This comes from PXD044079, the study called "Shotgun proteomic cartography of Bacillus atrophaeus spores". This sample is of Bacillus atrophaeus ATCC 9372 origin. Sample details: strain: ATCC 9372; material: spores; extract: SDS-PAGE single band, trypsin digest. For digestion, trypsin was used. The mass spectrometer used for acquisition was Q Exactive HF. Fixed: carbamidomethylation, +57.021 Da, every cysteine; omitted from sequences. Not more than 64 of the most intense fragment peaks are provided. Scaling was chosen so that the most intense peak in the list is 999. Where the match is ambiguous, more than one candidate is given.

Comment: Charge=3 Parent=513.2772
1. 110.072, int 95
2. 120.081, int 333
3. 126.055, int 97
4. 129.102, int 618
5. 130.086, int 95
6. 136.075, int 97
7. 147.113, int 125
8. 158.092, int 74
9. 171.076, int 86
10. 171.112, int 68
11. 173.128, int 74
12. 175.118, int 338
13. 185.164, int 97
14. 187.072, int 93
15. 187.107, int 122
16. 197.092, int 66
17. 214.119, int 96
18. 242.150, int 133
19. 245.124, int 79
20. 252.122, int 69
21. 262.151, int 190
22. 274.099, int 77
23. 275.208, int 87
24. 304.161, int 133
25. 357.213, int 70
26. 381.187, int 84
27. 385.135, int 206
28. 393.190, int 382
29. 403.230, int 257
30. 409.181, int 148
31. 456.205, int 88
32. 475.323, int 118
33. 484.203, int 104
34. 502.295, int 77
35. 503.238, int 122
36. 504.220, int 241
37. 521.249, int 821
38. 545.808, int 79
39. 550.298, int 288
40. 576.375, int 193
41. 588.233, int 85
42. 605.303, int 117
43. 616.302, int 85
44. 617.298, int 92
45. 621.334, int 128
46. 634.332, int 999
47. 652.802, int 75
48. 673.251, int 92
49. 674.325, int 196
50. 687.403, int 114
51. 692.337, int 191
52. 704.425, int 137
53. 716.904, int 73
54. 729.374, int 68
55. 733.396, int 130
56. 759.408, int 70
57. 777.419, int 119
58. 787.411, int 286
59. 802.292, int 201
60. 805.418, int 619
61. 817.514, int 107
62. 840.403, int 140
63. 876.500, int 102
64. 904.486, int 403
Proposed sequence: GVDHPVSLVLQMSR
Est. probability: 99%
Alternatives: none
Precursor mass error: +1.0 ppm
Explained intensity: 58%
Bonds covered: 9 of 13
Protein match: Branched-chain amino acid transporter (BATR1942_02330, A0ABM5LUT8)
Neutral mass: 1536.810 Da
Order not fixed by the main ion series: G1-H4, P5-V6
Fragment matches: 175.118 y1 +R; 262.151 y2 +S; 393.190 y3 +M; 521.249 y4 +Q; 634.332 y5 +L; 733.396 y6 +V; 409.181 b4; 605.303 b6 +PV; 692.337 b7 +S; 805.418 b8 +L; 904.486 b9 +V; 158.092 y1-NH3; 245.124 y2-NH3; 503.238 y4-H2O; 504.220 y4-NH3; 252.122 y4-H2O 2+; 674.325 b7-H2O; 787.411 b8-H2O; 129.102 a2; 381.187 a4; 777.419 a8; 187.107 int. VS; 242.150 int. LQ; 110.072 imm(H)